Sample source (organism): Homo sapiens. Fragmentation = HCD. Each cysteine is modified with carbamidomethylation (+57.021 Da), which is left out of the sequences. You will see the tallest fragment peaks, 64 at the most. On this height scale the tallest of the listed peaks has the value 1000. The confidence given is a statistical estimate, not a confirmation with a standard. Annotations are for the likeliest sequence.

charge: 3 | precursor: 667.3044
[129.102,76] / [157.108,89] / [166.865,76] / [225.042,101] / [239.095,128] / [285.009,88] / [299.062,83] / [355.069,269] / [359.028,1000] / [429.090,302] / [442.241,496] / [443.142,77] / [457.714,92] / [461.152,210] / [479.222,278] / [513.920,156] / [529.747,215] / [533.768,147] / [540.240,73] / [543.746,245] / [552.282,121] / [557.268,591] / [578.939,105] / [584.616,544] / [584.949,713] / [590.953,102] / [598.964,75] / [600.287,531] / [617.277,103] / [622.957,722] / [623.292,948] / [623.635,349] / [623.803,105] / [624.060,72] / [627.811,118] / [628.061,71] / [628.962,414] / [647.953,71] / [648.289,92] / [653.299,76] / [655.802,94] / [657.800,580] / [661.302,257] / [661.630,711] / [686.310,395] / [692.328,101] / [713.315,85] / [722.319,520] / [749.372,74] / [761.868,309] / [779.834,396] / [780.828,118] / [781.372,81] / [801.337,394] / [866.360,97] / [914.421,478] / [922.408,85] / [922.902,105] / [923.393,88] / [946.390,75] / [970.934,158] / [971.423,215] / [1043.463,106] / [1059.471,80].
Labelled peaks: 461.152 = y4; 914.421 = y8; 457.714 = y8^2+; 1043.463 = y9 +E; 600.287 = y10^2+ +R; 657.800 = y11^2+ +D; 722.319 = y12^2+ +E; 779.834 = y13^2+ +D; 922.408 = y16^2+ +LGD; 442.241 = b4; 557.268 = b5 +D; 686.310 = b6 +E; 801.337 = b7 +D; 479.222 = b8^2+ +R; 543.746 = b9^2+ +E; 692.328 = b12^2+ +PSL; 443.142 = y4-18; 713.315 = y6-17; 540.240 = b5-17; 761.868 = b13-17^2+; 661.302 = p-18^3+; 661.630 = p-17^3+; 922.902 = y16^2+ 13C
Candidates, best first: {"RLGDDEDREPSLRPDDD": "99%"}
Modified residues: none
Formula: C79H126N26O35
Precursor mass error: +1.7 ppm
Bonds covered: 9 of 16
Organism: Homo sapiens
Stretches of unproven order: L2-D4, P10-L12, P14-D17